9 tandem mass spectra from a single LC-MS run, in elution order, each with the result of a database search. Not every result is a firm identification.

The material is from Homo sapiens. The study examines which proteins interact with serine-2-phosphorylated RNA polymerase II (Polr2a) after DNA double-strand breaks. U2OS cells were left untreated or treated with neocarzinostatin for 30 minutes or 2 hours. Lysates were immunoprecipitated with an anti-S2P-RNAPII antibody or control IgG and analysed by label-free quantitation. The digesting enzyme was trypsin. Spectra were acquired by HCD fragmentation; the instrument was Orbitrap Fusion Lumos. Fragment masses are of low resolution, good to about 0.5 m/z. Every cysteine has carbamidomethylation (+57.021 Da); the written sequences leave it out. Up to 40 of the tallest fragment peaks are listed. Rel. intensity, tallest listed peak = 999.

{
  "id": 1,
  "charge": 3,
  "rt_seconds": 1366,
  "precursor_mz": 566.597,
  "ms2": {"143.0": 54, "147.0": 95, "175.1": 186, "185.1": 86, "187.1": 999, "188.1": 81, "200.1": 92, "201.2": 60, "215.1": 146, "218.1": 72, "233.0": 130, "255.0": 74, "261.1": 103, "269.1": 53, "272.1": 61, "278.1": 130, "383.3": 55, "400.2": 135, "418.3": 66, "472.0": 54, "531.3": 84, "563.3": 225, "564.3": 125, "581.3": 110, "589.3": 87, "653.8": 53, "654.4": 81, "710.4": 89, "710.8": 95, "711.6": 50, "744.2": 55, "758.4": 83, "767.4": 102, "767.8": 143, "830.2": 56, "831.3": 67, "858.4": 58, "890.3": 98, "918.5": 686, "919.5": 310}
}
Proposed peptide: YNIERMPDDYGAPR as its M+1 isotope (99%)
Calculated monoisotopic mass: 1695.7675 Da
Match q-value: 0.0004
Peak identities: 175.1 y1, 255.0 y2-NH3, 261.1 b2-NH3, 272.1 y2, 278.1 b2, 383.3 y4-NH3, 400.2 y4, 563.3 y5, 589.3 y10²⁺, 653.8 y11²⁺, 710.8 y12²⁺, 758.4 y13-H2O²⁺, 767.8 y13²⁺, 890.3 y8

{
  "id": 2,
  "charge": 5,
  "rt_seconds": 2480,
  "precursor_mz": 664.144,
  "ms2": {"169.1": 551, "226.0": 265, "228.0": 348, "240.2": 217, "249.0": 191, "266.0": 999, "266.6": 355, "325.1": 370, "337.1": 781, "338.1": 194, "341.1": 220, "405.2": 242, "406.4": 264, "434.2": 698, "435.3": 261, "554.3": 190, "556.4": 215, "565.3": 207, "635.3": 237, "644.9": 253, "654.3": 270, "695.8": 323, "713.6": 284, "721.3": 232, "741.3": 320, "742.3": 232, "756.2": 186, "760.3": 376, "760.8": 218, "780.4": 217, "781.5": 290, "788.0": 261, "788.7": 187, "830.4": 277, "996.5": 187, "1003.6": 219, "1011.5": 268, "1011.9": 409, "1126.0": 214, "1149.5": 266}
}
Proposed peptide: HAQPPPIPVQNDPELYEKLTSSNEINKEK as its M+1 isotope (90%)
Calculated monoisotopic mass: 3314.6783 Da
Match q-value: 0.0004
Peak identities: 169.1 b3²⁺, 266.0 b5²⁺, 337.1 b3, 434.2 b4, 435.3 b4 iso1, 695.8 y12²⁺, 741.3 b7, 760.3 y6, 760.8 b14²⁺, 1011.9 y17²⁺, 1149.5 y10

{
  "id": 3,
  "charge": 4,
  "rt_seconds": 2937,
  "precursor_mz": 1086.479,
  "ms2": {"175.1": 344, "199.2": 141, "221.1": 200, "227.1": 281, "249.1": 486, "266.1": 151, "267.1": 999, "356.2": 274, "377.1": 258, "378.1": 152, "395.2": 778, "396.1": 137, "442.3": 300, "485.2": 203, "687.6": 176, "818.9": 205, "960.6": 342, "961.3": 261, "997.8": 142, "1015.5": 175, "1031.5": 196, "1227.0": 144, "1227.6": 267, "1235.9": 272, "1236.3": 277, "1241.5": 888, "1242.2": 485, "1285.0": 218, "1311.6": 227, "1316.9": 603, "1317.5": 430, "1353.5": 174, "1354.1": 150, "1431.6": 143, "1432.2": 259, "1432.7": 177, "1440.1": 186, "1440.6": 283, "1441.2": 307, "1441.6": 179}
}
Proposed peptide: EHQPEPEEETEQPTLDYNDQIEREDYEDFEYIRR as its M+1 isotope (60%); EHQPEPEEETEQPTLDYNDQ[+0.9840]IEREDYEDFEYIRR (20%); none of these (20%)
Peak identities for the first candidate: 175.1 y1, 249.1 b2-H2O, 267.1 b2, 377.1 b3-H2O, 395.2 b3, 396.1 b3 iso1, 442.3 y6²⁺, 960.6 y22³⁺, 1227.0 y18²⁺, 1241.5 y29³⁺, 1285.0 y19²⁺, 1316.9 y31³⁺, 1317.5 b11-H2O or b22-H2O²⁺, 1431.6 y22-NH3²⁺ or y22-H2O²⁺, 1440.6 y22²⁺

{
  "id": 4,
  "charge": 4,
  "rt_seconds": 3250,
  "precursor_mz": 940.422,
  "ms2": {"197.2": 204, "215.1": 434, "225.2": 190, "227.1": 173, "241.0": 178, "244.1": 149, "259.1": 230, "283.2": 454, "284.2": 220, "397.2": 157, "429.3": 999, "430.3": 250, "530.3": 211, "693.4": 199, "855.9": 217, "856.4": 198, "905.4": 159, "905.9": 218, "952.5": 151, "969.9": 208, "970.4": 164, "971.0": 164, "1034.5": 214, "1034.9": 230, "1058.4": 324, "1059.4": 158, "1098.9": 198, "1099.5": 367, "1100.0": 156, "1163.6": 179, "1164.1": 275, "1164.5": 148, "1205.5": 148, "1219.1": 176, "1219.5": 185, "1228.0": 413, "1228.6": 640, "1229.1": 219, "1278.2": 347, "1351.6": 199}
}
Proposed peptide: Q[+0.9840]LGDSSGEGPEFVEEEEEVALRSDSEGSDYTPGKK (30%); QLGDSSGEGPEFVEEEEEVALR[+0.9840]SDSEGSDYTPGKK (10%); none of these (60%)
Peak identities for the first candidate: 215.1 a2, 225.2 b2-H2O, 283.2 b3-NH3, 397.2 b4-H2O, 429.3 y4, 430.3 y4 iso1, 530.3 y5, 693.4 y6, 855.9 y16²⁺, 905.9 y17²⁺, 952.5 y9, 969.9 y18²⁺, 1034.9 y19²⁺, 1058.4 b11, 1059.4 b11 iso1, 1099.5 y20²⁺, 1163.6 y21²⁺, 1205.5 b12, 1219.1 y22-H2O²⁺, 1228.6 y22²⁺, 1351.6 y24²⁺

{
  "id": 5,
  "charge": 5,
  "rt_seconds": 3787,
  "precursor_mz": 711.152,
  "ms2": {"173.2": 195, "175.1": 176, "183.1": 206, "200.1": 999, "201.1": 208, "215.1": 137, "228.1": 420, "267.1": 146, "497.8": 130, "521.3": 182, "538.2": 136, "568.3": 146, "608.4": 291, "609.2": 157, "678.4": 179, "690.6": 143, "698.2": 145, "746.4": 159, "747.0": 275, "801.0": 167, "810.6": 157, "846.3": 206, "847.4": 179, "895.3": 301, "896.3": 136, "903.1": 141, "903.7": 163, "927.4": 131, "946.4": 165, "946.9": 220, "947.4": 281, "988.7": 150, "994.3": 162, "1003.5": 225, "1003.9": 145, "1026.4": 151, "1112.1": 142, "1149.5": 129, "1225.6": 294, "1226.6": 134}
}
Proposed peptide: NLENTQNQIKAEYISLAEHEAKMSSLSQSMR as its M+1 isotope (98%)
Calculated monoisotopic mass: 3549.7192 Da
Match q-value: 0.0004
Peak identities: 175.1 y1, 200.1 a2, 228.1 b2, 521.3 y4, 608.4 y5, 746.4 y13²⁺, 846.3 y15²⁺, 895.3 y8, 896.3 y8 iso1, 903.1 y16²⁺, 946.9 y17²⁺, 1003.5 y18²⁺, 1026.4 y9, 1149.5 y20²⁺, 1225.6 y11, 1226.6 y11 iso1

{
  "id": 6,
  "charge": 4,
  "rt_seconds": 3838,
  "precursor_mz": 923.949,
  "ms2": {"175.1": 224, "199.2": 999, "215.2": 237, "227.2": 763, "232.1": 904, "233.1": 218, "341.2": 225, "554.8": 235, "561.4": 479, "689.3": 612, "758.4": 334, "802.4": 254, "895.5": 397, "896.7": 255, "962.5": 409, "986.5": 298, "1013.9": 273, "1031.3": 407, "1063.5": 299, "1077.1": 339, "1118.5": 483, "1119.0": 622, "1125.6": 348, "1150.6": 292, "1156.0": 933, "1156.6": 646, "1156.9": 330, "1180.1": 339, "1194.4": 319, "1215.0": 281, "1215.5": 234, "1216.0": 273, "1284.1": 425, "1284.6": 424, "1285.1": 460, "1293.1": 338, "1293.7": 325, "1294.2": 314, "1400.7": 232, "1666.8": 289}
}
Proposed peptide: LLLFDRHPDGVASVSFRDPEEADYCIQTLDGR as its M+1 isotope (35%); none of these (65%)
Peak identities: 175.1 y1, 199.2 a2, 215.2 y2-NH3, 227.2 b2, 232.1 y2, 561.4 y5, 689.3 y6, 758.4 b6, 802.4 y7, 895.5 b7, 962.5 y8, 1013.9 b18²⁺, 1063.5 y28-H2O³⁺ or y28-NH3³⁺, 1118.5 y29³⁺, 1125.6 y9, 1156.0 y30³⁺, 1215.0 y21²⁺, 1284.1 b23²⁺, 1293.1 y23²⁺, 1666.8 y14

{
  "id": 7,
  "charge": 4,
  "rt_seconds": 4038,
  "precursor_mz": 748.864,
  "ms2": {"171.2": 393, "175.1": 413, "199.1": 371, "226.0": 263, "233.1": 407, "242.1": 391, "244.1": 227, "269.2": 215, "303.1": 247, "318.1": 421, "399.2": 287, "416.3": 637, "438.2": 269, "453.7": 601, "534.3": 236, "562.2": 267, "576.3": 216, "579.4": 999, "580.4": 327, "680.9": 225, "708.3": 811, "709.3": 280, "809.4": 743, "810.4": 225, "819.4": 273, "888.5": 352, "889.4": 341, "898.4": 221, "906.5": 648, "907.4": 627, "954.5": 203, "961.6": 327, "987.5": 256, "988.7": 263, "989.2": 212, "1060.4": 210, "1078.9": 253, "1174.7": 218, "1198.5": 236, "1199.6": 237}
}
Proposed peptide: IGFFNQQYAEQLRMEETPTEYLQR as its M+1 isotope (98%)
Calculated monoisotopic mass: 2990.4233 Da
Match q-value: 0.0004
Peak identities: 171.2 b2, 175.1 y1, 303.1 y2, 318.1 b3, 399.2 y3-NH3, 416.3 y3, 453.7 y7²⁺, 562.2 b5-NH3 or y4-NH3, 579.4 y4, 580.4 y4 iso1, 708.3 y5, 709.3 y5 iso1, 809.4 y6, 810.4 y6 iso1, 888.5 y7-H2O or y14-H2O²⁺, 906.5 y7, 988.7 y16-H2O²⁺, 1078.9 y17²⁺, 1198.5 b10

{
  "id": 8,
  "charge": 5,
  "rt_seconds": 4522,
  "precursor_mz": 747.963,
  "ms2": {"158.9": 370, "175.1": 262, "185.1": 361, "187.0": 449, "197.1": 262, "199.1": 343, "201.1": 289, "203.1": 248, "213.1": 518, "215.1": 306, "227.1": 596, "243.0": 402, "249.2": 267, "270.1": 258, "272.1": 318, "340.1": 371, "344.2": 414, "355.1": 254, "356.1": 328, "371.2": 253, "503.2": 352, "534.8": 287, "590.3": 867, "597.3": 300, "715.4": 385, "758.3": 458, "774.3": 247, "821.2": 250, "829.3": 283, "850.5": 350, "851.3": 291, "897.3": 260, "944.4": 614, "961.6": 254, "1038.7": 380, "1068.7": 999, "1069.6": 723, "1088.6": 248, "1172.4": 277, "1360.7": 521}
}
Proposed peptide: SRGSDSPAADVEIEYVTEEPEIYEPNFIFFKR as its M+1 isotope (90%)
Calculated monoisotopic mass: 3733.7788 Da
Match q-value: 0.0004
Peak identities: 175.1 y1, 227.1 b2-NH3, 344.2 b7²⁺, 503.2 b5, 534.8 y8²⁺, 590.3 b6, 597.3 y4, 758.3 b8, 829.3 b9, 850.5 y13²⁺, 944.4 b10, 1068.7 y8, 1069.6 y8 iso1, 1172.4 b12, 1360.7 y10

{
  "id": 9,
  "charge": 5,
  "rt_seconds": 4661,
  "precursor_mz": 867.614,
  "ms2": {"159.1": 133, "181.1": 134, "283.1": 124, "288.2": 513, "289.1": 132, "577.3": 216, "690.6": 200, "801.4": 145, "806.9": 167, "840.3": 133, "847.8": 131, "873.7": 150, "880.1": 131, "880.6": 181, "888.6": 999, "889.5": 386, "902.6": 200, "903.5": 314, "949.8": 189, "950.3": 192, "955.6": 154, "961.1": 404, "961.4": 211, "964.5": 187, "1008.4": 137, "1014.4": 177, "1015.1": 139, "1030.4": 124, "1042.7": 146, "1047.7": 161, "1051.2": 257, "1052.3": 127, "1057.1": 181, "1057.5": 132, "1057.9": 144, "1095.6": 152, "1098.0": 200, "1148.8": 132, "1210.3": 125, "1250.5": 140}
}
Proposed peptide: NRESFQIFLDELHEHGQLHSMSSWMELYPTISSDIR as its M+1 isotope (80%); none of these (20%)
Peak identities: 159.1 W immonium, 288.2 y2, 577.3 y5, 690.6 b11²⁺ or y6, 880.1 b14²⁺, 888.6 y8, 889.5 y8 iso1, 1014.4 b25³⁺, 1057.5 b26³⁺, 1098.0 b18²⁺, 1250.5 b10